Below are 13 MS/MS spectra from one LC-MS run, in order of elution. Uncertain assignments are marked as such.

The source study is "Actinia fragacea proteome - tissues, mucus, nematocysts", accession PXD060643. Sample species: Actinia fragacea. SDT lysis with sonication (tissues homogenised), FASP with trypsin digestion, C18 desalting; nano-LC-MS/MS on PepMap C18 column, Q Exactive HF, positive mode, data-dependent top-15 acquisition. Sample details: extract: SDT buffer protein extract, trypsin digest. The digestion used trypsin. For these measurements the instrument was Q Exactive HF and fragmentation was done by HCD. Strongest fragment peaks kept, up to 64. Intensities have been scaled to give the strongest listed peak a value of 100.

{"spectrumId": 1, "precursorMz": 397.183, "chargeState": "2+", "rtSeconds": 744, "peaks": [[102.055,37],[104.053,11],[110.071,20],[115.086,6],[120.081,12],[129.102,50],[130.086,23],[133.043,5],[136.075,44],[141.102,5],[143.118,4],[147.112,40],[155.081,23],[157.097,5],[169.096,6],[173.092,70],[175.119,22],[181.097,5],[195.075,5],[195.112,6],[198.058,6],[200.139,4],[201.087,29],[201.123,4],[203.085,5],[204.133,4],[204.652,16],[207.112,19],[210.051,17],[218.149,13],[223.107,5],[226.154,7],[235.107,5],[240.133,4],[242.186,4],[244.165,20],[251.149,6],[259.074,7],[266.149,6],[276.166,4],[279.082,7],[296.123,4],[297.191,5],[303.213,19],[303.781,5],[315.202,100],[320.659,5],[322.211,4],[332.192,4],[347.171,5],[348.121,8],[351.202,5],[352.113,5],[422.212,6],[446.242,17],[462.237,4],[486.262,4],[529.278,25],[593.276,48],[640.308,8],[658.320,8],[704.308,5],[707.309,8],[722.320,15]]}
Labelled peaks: 147.112 [y1 +K] | 218.149 [y2 +A] | 315.202 [y3 +P] | 446.242 [y4 +M] | 593.276 [y5 +M[+15.9949]] | 722.320 [y6 +E] | 201.087 [b2 +AE] | 348.121 [b3 +M[+15.9949]] | 129.102 [y1-18] | 130.086 [y1-17] | 200.139 [y2-18] | 201.123 [y2-17] | 297.191 [y3-18] | 529.278 [y5-64] | 658.320 [y6-64] | 704.308 [y6-18] | 173.092 [a2] | 141.102 [internal-PA-28] | 169.096 [internal-PA] | 279.082 [internal-M[+15.9949]M] | 102.055 [immonium E] | 104.053 [immonium M]
Candidates:
- AEM[+15.9949]MPAK	95%
Calculated mass: 792.3510 Da
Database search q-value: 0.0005
Source protein: Microtubule-associated protein futsch-like (LOC116298974, A0A6P8ICI1)
Residues whose order the peaks leave open: none

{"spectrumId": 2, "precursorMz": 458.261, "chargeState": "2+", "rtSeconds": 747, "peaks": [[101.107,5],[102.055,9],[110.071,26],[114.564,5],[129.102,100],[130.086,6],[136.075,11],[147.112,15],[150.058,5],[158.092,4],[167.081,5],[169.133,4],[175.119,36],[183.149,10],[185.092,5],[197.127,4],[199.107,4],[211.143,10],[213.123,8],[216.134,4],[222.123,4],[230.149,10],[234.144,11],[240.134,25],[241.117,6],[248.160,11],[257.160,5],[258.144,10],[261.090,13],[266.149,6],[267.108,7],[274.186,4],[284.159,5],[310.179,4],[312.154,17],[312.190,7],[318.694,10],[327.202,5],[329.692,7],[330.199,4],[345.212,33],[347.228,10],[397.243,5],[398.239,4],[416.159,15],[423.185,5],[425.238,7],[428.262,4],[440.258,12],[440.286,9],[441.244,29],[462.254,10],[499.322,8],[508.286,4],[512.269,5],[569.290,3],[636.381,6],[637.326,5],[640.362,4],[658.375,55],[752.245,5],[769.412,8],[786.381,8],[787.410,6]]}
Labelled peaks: 147.112 [y1 +K] | 234.144 [y2 +S] | 347.228 [y3 +L] | 462.254 [y4 +D] | 658.375 [y6 +PV] | 329.692 [y6^2] | 787.410 [y7 +E] | 258.144 [b2 +KE] | 569.290 [b5 +PVD] | 769.412 [b7 +LS] | 129.102 [y1-18] | 130.086 [y1-17] | 216.134 [y2-18] | 330.199 [y3-17] | 640.362 [y6-18] | 240.134 [b2-18] | 241.117 [b2-17] | 101.107 [a1] | 230.149 [a2] | 327.202 [a3] | 312.154 [internal-PVD] | 425.238 [internal-PVDL] | 512.269 [internal-PVDLS] | 102.055 [immonium E]
Candidates:
- KEPVDLSK	99%
Calculated mass: 914.5073 Da
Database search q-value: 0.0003
Source protein: Tropomodulin-1-like (LOC116299878, A0A6P8IEN3)
Residues whose order the peaks leave open: P3-V4

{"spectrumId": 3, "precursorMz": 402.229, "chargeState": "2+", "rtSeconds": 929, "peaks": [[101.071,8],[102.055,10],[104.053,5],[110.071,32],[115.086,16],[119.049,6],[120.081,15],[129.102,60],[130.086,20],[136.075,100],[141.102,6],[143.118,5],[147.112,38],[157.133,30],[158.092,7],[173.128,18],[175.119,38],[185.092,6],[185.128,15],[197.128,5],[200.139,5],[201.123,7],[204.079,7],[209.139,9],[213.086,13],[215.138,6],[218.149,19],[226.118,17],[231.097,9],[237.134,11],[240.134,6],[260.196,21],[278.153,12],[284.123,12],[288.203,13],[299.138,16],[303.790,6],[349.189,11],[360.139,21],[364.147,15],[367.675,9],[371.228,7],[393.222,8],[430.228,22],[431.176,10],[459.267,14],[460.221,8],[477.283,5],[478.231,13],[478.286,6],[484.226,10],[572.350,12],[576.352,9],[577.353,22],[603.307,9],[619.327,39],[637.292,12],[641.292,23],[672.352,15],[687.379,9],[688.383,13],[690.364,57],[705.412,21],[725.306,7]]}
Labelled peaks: 147.112 [y1 +K] | 260.196 [y2 +I] | 619.327 [y5 +TEE] | 690.364 [y6 +A] | 185.128 [b2 +LA] | 129.102 [y1-18] | 130.086 [y1-17] | 371.228 [y3-18] | 672.352 [y6-18] | 157.133 [a2] | 393.222 [p-18^2] | 360.139 [internal-TEE] | 431.176 [internal-ATEE] | 102.055 [immonium E]
Candidates:
- LATEEIK	50%

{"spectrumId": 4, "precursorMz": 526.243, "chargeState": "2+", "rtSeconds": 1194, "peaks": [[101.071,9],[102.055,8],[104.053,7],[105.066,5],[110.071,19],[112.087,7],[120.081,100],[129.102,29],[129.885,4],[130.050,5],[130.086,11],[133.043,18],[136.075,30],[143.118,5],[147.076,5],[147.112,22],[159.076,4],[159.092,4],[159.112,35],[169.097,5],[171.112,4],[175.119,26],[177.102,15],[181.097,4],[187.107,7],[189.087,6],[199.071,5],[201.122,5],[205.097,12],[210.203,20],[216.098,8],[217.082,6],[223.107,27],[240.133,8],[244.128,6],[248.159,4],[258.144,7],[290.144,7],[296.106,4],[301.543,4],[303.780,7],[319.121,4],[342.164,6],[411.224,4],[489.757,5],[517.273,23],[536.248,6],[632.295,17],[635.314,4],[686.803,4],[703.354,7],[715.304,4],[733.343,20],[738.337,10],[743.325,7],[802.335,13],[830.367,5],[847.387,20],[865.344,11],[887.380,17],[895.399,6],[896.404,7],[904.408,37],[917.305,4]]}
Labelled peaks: 175.119 [y1 +R] | 290.144 [y2 +D] | 517.273 [y4 +NL] | 632.295 [y5 +D] | 733.343 [y6 +T] | 847.387 [y7 +N] | 904.408 [y8 +G] | 205.097 [b2 +FG] | 830.367 [y7-17] | 887.380 [y8-17] | 177.102 [a2] | 112.087 [immonium R-17] | 120.081 [immonium F]
Candidates:
- FGNTDNLDR	99%
Calculated mass: 1050.4730 Da
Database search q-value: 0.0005
Source protein: Transforming acidic coiled-coil-containing protein 3-like (LOC116291270, A0A6P8HD01)
Residues whose order the peaks leave open: N6-L7

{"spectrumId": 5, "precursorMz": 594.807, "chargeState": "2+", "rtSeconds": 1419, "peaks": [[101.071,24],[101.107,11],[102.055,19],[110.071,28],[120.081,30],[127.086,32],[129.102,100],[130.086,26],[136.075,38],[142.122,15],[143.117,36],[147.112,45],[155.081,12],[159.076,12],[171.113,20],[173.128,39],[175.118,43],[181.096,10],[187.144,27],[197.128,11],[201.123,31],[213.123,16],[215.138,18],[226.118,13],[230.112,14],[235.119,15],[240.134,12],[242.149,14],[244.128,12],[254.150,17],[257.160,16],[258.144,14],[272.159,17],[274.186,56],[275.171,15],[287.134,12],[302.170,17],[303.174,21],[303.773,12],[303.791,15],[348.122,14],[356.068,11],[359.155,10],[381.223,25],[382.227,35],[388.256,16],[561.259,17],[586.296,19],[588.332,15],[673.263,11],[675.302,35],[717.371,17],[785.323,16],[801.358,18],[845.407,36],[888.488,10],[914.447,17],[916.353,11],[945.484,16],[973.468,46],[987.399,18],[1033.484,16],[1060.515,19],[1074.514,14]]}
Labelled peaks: 147.112 [y1 +K] | 275.171 [y2 +Q] | 388.256 [y3 +L] | 588.332 [y5 +AE] | 717.371 [y6 +E] | 945.484 [y8 +DL] | 1060.515 [y9 +D] | 244.128 [b2 +KD] | 359.155 [b3 +D] | 801.358 [b7] | 914.447 [b8 +L] | 129.102 [y1-18] | 130.086 [y1-17] | 257.160 [y2-18] | 258.144 [y2-17] | 226.118 [b2-18] | 101.107 [a1] | 586.296 [p-17^2] | 101.071 [immonium Q] | 102.055 [immonium E]
Candidates:
- KDDLEAELQK	99%
Calculated mass: 1187.6034 Da
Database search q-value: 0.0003
Source protein: Major antigen-like (LOC116302485, A0A6P8ILG1)
Residues whose order the peaks leave open: A6-E7

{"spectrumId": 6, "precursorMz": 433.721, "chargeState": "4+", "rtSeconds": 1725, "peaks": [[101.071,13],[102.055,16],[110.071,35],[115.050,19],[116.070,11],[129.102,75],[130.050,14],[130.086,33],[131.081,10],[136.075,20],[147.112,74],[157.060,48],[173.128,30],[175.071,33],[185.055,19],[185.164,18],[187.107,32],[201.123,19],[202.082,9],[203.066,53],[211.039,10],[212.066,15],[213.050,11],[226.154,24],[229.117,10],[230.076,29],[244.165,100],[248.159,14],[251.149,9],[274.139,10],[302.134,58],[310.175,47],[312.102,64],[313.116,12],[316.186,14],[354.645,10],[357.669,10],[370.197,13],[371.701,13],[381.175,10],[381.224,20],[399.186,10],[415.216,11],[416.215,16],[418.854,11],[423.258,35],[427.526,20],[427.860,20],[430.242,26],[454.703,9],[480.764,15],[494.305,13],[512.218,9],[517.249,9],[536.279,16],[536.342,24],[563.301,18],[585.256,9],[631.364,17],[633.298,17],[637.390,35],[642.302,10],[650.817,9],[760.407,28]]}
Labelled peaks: 147.112 [y1 +K] | 244.165 [y2 +P] | 381.224 [y3 +H] | 494.305 [y4 +L] | 631.364 [y5 +H] | 316.186 [y5^2] | 760.407 [y6 +E] | 430.242 [y7^2 +V] | 480.764 [y8^2 +T] | 203.066 [b2 +SD] | 302.134 [b3 +V] | 415.216 [b4 +L] | 129.102 [y1-18] | 130.086 [y1-17] | 226.154 [y2-18] | 371.701 [y6-18^2] | 536.279 [y9-17^2] | 650.817 [y11-17^2] | 185.055 [b2-18] | 175.071 [a2] | 274.139 [a3] | 173.128 [internal-TV-28] | 201.123 [internal-TV] | 202.082 [internal-DN-28] | 229.117 [internal-LD] | 230.076 [internal-DN] | 251.149 [internal-HL] | 517.249 [internal-EHLH] | 101.071 [immonium Q] | 102.055 [immonium E] | 110.071 [immonium H]
Candidates:
- SDVLDNQTVEHLHPK	99%
Calculated mass: 1730.8588 Da
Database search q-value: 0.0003
Source protein: Gelsolin-like protein 1 isoform X1 (LOC116300252, A0A6P8IE70)
Residues whose order the peaks leave open: S1-D2, D5-Q7

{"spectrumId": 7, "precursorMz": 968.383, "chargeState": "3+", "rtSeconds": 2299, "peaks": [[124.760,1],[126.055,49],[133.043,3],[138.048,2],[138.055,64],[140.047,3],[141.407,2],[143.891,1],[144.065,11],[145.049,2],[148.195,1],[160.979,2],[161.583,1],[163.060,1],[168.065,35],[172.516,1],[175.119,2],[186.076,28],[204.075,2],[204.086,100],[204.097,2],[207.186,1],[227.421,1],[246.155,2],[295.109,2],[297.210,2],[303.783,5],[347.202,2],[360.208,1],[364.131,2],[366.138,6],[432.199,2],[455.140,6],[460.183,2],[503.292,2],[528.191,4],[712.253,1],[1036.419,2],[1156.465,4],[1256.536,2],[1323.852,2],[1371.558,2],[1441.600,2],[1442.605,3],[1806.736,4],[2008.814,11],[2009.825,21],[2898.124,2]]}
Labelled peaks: -
Candidates: no confident match

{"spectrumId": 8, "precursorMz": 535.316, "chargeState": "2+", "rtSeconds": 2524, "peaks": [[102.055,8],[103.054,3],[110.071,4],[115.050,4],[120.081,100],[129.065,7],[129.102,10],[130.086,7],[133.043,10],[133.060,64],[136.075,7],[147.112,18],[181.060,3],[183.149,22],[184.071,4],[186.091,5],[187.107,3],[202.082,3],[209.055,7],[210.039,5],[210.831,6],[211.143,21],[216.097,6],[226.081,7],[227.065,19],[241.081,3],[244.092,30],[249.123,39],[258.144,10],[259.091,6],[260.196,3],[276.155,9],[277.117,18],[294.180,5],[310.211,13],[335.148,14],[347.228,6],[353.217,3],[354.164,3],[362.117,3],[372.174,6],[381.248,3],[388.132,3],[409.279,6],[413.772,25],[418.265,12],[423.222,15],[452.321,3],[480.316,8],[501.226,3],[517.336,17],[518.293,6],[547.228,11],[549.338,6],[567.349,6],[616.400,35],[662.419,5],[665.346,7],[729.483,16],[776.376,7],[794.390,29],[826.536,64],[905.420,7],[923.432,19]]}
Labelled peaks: 147.112 [y1 +K] | 260.196 [y2 +I] | 347.228 [y3 +S] | 418.265 [y4 +A] | 517.336 [y5 +V] | 616.400 [y6 +V] | 729.483 [y7 +L] | 826.536 [y8 +P] | 413.772 [y8^2] | 244.092 [b2 +DQ] | 129.102 [y1-18] | 130.086 [y1-17] | 226.081 [b2-18] | 227.065 [b2-17] | 216.097 [a2] | 258.144 [internal-VAS] | 310.211 [internal-PLV] | 409.279 [internal-PLVV] | 480.316 [internal-PLVVA] | 567.349 [internal-PLVVAS]
Candidates:
- DQPLVVASIK	99%
Calculated mass: 1068.6179 Da
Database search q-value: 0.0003
Source protein: Nesprin-1-like (LOC116308019, A0A6P8J3K3)
Residues whose order the peaks leave open: D1-Q2

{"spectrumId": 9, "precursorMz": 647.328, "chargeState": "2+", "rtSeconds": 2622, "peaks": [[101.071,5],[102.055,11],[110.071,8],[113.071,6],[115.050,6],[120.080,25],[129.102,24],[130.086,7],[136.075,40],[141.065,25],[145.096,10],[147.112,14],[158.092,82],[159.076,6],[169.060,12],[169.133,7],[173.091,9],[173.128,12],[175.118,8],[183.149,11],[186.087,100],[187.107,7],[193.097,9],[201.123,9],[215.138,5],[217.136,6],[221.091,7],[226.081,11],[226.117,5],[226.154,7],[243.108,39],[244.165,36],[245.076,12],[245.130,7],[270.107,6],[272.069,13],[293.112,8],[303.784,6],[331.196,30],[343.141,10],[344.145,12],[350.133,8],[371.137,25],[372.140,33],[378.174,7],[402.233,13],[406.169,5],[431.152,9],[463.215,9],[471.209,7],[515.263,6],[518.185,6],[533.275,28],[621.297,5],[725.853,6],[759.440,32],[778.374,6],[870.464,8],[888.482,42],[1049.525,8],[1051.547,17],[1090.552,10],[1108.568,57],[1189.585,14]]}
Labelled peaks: 147.112 [y1 +K] | 244.165 [y2 +P] | 331.196 [y3 +S] | 402.233 [y4 +A] | 533.275 [y5 +M] | 759.440 [y7 +II] | 888.482 [y8 +E] | 1051.547 [y9 +Y] | 1108.568 [y10 +G] | 186.087 [b2 +NA] | 243.108 [b3 +G] | 406.169 [b4 +Y] | 129.102 [y1-18] | 130.086 [y1-17] | 226.154 [y2-18] | 515.263 [y5-18] | 870.464 [y8-18] | 1090.552 [y10-18] | 169.060 [b2-17] | 226.081 [b3-17] | 518.185 [b5-17] | 158.092 [a2] | 378.174 [a4] | 141.065 [internal-AS-18] | 159.076 [internal-AS] | 193.097 [internal-GY-28] | 217.136 [internal-IM-28] | 221.091 [internal-GY] | 245.130 [internal-IM] | 293.112 [internal-YE] | 350.133 [internal-GYE] | 463.215 [internal-GYEI] | 102.055 [immonium E] | 136.075 [immonium Y]
Candidates:
- NAGYEIIMASPK	99%
Calculated mass: 1292.6435 Da
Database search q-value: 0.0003
Source protein: Glyoxalase 3-like (LOC116288450, A0A6P8HEU5)
Residues whose order the peaks leave open: N1-A2

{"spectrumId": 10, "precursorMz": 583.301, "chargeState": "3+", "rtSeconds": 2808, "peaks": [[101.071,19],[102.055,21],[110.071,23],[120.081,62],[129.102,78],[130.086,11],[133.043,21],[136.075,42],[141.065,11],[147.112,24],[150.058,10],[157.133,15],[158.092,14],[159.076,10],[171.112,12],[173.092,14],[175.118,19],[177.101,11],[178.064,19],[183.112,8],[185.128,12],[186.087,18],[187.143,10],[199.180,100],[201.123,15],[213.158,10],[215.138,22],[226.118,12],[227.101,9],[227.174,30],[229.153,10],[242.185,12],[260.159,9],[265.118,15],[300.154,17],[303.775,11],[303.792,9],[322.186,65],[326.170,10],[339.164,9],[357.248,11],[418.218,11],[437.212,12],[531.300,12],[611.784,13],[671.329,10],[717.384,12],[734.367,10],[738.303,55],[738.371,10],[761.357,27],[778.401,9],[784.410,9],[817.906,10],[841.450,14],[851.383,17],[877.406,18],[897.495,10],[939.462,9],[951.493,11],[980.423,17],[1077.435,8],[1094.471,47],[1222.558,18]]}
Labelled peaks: 175.118 [y1 +R] | 322.186 [y2 +F] | 437.212 [y3 +D] | 738.303 [y6 +GED] | 851.383 [y7 +L] | 980.423 [y8 +E] | 1094.471 [y9 +N] | 1222.558 [y10 +K] | 611.784 [y10^2] | 761.357 [y13^2 +GEI] | 817.906 [y14^2 +I] | 227.174 [b2 +II] | 897.495 [b8] | 158.092 [y1-17] | 1077.435 [y9-17] | 199.180 [a2] | 171.112 [internal-IG] | 242.185 [internal-IK] | 300.154 [internal-IGE] | 102.055 [immonium E] | 120.081 [immonium F]
Candidates:
- IIGEIKNELGEDDFR	99%
Calculated mass: 1746.8788 Da
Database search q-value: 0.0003
Source protein: Hemicentin-1-like (LOC116297261, A0A6P8I0R0)
Residues whose order the peaks leave open: G3-I5, G10-D12

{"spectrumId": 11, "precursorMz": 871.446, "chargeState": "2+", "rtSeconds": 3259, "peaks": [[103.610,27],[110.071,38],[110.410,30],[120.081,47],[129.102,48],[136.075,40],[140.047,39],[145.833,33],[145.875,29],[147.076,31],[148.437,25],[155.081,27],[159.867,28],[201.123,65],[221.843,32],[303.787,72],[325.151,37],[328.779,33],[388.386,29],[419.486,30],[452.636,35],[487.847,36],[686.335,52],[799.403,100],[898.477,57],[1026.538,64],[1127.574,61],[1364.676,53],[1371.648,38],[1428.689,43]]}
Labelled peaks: 799.403 [y6] | 898.477 [y7 +V] | 1026.538 [y8 +Q] | 1127.574 [y9 +T] | 1371.648 [y11 +PM[+15.9949]] | 686.335 [y11^2] | 1428.689 [y12 +G] | 201.123 [b2 +TV] | 155.081 [internal-GP] | 120.081 [immonium F] | 136.075 [immonium Y]
Candidates:
- TVLGPM[+15.9949]TQVSNIYFR	99%
Calculated mass: 1740.8869 Da
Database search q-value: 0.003
Source protein: Basic proline-rich protein-like (LOC116304569, A0A6P8IVP7)
Residues whose order the peaks leave open: T1-V2, P5-M6, S10-R15

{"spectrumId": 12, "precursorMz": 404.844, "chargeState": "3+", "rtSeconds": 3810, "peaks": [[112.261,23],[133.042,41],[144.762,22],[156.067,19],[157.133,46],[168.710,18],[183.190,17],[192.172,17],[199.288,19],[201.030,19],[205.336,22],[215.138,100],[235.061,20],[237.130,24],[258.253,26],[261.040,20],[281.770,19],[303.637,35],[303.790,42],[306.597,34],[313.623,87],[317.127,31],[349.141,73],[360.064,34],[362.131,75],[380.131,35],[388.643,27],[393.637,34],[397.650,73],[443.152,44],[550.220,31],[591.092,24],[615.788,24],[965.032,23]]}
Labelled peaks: -
Candidates: no confident match

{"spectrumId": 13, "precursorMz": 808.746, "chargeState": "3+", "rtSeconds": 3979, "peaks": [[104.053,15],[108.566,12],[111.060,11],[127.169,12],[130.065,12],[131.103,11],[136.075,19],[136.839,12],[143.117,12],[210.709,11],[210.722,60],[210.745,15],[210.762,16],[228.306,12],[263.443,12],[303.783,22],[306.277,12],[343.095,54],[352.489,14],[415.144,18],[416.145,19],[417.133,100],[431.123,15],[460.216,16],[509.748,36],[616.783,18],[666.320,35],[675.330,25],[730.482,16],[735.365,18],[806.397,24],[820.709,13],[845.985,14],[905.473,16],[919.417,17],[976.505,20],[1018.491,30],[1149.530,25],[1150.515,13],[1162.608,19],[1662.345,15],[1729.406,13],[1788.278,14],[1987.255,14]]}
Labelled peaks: 735.365 [y6] | 806.397 [y7 +A] | 905.473 [y8 +V] | 976.505 [y9 +A] | 1162.608 [y11 +SV] | 1018.491 [b10] | 509.748 [b10^2] | 1149.530 [b11 +M] | 675.330 [b13^2 +IS] | 666.320 [b13-18^2] | 104.053 [immonium M]
Candidates:
- VPGQHVVDADMISVAVATDMIQK	90%
Calculated mass: 2423.2189 Da
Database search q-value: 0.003
Source protein: Stress response protein nst1-like (LOC116306919, A0A6P8J0C4)
Residues whose order the peaks leave open: V1-D10, T18-K23